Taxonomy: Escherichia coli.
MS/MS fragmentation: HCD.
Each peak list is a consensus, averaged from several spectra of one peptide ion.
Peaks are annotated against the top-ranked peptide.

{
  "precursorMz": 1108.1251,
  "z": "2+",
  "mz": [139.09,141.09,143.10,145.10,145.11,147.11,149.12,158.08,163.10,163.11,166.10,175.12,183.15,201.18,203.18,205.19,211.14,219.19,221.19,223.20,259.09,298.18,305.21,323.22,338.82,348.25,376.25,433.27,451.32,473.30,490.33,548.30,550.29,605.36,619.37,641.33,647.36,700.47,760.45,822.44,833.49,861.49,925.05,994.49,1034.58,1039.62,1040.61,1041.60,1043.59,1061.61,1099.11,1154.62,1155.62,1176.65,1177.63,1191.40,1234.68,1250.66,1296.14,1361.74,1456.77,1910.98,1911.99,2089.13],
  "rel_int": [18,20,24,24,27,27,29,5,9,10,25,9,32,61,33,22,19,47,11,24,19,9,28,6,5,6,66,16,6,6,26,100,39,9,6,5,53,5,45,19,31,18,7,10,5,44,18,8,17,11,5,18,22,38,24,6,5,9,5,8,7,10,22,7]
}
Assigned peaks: 298.18 = int PIS, 305.21 = cleaved tag, 348.25 = a(1), 376.25 = b(1), 433.27 = b(2), 548.30 = b(3), 550.29 = y(5), 605.36 = int N[Deamidated]GK[iTRAQ8plex], 619.37 = a(4), 647.36 = b(4), 700.47 = int GK[iTRAQ8plex]PI, 760.45 = b(5), 833.49 = b(11)²⁺, 861.49 = b(6), 1039.62 = y(7), 1040.61 = y(7)+i, 1041.60 = y(7)+2i, 1043.59 = b(8)-H2O, 1061.61 = b(8), 1099.11 = parent-H2O²⁺, 1154.62 = y(8), 1155.62 = y(8)+i, 1176.65 = b(9), 1250.66 = y(9)-NH3
Candidate sequences:
1) [iTRAQ8plex]-AGDVITSLN[Deamidated]GK[iTRAQ8plex]PISSF: 99%
Modifications: an iTRAQ 8-plex tag on the N-terminus, deamidation on N9 and an iTRAQ 8-plex tag on K11
From protein: Periplasmic serine endoprotease DegP (degP, P0C0V0)
Protein positions: 332-347
Order not fixed by the main ion series: S7-L8, G10-K11, P12-F16